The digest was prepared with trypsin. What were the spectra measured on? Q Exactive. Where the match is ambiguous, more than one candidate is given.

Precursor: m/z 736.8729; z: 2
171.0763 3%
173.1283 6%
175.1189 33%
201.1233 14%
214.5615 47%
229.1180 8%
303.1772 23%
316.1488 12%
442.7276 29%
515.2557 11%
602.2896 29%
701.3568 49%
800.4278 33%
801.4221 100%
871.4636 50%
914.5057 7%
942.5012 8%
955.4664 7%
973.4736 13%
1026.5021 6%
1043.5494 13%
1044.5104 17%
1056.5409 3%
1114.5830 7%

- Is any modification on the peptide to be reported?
  No modifications to list.

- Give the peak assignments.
  701.3568 (y7), 175.1189 (y1), 800.4278 (y8), 303.1772 (y3), 201.1233 (a2), 515.2557 (y5), 229.1180 (b2), 942.5012 (y10), 1056.5409 (y11)

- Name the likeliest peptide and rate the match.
  IDTSNAAVVSPDAGR, 99%

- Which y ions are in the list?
  y1, y3, y5, y7, y8, y10 and y11.

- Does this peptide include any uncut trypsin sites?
  Zero missed sites.

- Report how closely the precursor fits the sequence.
  The error is +3.1 ppm relative to the theoretical m/z of 736.8706.